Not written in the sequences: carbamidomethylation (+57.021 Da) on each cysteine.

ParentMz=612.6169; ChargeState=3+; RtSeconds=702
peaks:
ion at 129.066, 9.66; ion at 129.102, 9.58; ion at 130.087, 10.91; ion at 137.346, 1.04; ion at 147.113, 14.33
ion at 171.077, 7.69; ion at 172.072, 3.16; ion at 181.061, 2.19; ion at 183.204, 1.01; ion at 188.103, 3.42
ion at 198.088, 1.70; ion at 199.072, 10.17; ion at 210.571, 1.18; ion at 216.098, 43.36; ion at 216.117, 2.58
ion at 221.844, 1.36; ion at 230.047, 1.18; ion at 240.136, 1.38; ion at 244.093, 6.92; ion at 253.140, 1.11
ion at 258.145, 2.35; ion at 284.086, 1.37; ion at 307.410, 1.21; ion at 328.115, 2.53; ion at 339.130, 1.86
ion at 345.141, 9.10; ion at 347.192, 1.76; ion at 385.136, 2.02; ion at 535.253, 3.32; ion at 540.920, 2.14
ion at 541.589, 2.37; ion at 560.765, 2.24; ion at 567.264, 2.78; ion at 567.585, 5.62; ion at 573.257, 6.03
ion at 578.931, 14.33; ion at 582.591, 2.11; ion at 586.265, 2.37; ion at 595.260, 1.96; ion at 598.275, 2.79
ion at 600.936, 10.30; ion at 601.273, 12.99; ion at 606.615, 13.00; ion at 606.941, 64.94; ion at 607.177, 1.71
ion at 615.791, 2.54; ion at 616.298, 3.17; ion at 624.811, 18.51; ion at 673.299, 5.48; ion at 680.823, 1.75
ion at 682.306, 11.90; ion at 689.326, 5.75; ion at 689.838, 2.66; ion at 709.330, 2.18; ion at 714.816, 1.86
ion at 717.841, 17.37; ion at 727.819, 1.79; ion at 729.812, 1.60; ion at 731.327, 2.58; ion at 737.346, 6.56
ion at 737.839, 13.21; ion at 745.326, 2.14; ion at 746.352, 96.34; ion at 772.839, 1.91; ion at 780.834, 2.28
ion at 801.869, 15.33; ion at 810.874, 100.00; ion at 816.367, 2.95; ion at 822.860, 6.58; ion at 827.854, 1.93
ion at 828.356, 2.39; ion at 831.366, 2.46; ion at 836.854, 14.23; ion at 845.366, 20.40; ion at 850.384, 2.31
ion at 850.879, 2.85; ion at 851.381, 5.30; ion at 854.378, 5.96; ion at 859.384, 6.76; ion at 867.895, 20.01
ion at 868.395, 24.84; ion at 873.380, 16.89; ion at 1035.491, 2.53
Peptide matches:
- TNEGGEGRAGGSRMEAEK [high, 99%]
Modifications: none
Calculated mass: 1834.8228 Da
Mass error: +3.3 ppm
Share of listed intensity explained: 79%
Bonds covered: 9 of 17
Protein's organism: Homo sapiens
Observed mass: 1834.829 Da
Order not shown by the fragments: G7-R8, A9-E15, A16-E17
Peaks accounted for: 810.87 -> y16++; 746.35 -> y15++; 606.94 -> prec-NH3+++; 216.10 -> b2; 868.40 -> y17++ M+1; 845.37 -> b17++; 867.90 -> y17++; 624.81 -> y12++; 717.84 -> y14++; 801.87 -> y16-H2O++; 147.11 -> y1; 578.93 -> y17+++; 836.85 -> b17-NH3++; 737.84 -> y15-NH3++; 606.62 -> prec-H2O+++; 130.09 -> y1-NH3; 199.07 -> b2-NH3; 129.07 -> internal-AG; 129.10 -> y1-H2O; 345.14 -> b3; 244.09 -> internal-NE; 859.38 -> y17-NH3++; 737.35 -> y15-H2O++; 854.38 -> b9-H2O; 689.33 -> y13++; 188.10 -> a2; 616.30 -> y12-NH3++; 328.12 -> b3-NH3; 1035.49 -> y10; 258.15 -> y2-H2O; 709.33 -> y14-NH3++; 745.33 -> b15++; 540.92 -> y16+++; 385.14 -> b4-NH3; 347.19 -> y3; 680.82 -> y13-NH3++; 198.09 -> b2-H2O

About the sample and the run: The specimen is from Homo sapiens. Sample details: strain: U2OS; treatment: hydroxyurea; time: 24 h; extract: His10-SUMO-2 conjugate purification (denaturing). The peptides come from proteins digested with trypsin. How were the ions fragmented? By HCD.